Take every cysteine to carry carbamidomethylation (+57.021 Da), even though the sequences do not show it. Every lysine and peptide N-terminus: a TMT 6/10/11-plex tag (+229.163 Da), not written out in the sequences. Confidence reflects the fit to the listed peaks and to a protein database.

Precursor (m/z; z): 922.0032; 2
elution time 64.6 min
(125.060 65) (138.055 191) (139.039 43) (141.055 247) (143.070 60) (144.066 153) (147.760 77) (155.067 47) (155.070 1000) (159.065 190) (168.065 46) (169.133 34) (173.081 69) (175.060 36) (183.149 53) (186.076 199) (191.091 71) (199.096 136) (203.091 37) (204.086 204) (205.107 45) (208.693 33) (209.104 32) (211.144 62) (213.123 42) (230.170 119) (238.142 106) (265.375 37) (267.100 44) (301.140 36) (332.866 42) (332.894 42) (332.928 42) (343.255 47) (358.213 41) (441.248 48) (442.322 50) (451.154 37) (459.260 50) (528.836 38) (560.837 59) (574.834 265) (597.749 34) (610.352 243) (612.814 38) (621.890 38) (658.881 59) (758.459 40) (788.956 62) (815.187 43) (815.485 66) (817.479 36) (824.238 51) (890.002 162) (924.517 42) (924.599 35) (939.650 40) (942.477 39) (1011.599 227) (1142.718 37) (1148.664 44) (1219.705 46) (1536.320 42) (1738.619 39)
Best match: LVSQTGPVHAPIFTM(+15.99) (prob. 98%)
Modifications: oxidation on M15 | Share of listed intensity explained: 27% | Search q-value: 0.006 | Species: Homo sapiens | Measured neutral mass: 1841.992 Da
Explained peaks: 267.100 = y2, 343.255 = b1, 442.322 = b2, 758.459 = b5, 815.485 = b6, 1011.599 = b8, 1148.664 = b9, 574.834 = b9++, 1219.705 = b10, 610.352 = b10++, 658.881 = b11++, 788.956 = b13++, 890.002 = precursor-CH4SO++, 358.213 = int PIF, 459.260 = int PIFT, 230.170 = tag ion

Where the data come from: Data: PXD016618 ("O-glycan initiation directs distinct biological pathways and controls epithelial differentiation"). Taxon: Homo sapiens. Reduction, alkylation, tryptic digestion, neuraminidase desialylation, TMT10plex labelling of wild type and GALNT1/2/3 knockout clones, Jacalin lectin weak affinity enrichment, high pH fractionation; nanoLC on Orbitrap Fusion with HCD/ETD fragmentation. Experimental condition: run type: fraction series; strain: HaCaT; material: keratinocyte cell line; extract: Jacalin lectin enriched desialylated O-glycopeptides; method: TMT10plex, Orbitrap Fusion, HCD/ETD; mixed conditions: wild type, GALNT1 knockout, GALNT2 knockout, GALNT3 knockout (three clones each); fraction: high pH fraction 7. Proteolysis: trypsin.